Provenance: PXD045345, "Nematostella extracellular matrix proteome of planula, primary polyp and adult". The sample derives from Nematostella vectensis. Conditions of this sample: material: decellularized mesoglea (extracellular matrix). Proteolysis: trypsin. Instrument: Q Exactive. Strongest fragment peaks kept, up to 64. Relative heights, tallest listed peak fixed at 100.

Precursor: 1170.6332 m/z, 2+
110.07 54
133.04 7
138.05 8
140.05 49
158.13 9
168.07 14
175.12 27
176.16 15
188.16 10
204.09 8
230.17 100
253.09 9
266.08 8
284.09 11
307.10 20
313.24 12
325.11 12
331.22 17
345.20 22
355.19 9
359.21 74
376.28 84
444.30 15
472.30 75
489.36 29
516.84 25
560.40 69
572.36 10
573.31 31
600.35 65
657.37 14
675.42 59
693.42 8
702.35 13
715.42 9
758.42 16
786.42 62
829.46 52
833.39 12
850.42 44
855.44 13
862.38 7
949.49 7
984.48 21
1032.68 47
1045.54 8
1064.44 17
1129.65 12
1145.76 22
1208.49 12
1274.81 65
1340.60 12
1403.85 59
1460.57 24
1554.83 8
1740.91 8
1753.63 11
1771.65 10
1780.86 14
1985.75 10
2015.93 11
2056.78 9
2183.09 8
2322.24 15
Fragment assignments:
| m/z | ion |
|---|---|
| 376.28 | y1 +K[TMT6plex] |
| 489.36 | y2 +L |
| 560.40 | y3 +A |
| 675.42 | y4 +D |
| 1032.68 | y5 +K[TMT6plex] |
| 1145.76 | y6 +L |
| 1274.81 | y7 +E |
| 1403.85 | y8 +E |
| 1740.91 | y11 +GEC[Trioxidation] |
| 359.21 | b1 +[TMT6plex]-E |
| 472.30 | b2 +L |
| 600.35 | b3 +Q |
| 786.42 | b5 +GE |
| 1780.86 | b11 |
| 693.42 | y8-H2O++ |
| 331.22 | a1 |
| 444.30 | a2 |
| 572.36 | a3 |
| 758.42 | a5 |
| 715.42 | ELK[TMT6plex]D internal |
| 230.17 | tag ion |
Proposed sequence: [TMT6plex]-ELQGEC[Trioxidation]EELK[TMT6plex]DALK[TMT6plex] (good)
Mods: a TMT 6/10/11-plex tag on the N-terminus, trioxidation on C6, a TMT 6/10/11-plex tag on K10 and a TMT 6/10/11-plex tag on K14 | Calculated monoisotopic mass: 2339.2499 Da | Share of listed intensity explained: 56% | Bonds covered: 12 of 13 | From protein: Lamin (NEMVEDRAFT_v1g170348, A7SGD1) | Residues: 173-186 | Protein's organism: Nematostella vectensis | Measured neutral mass: 2339.252 Da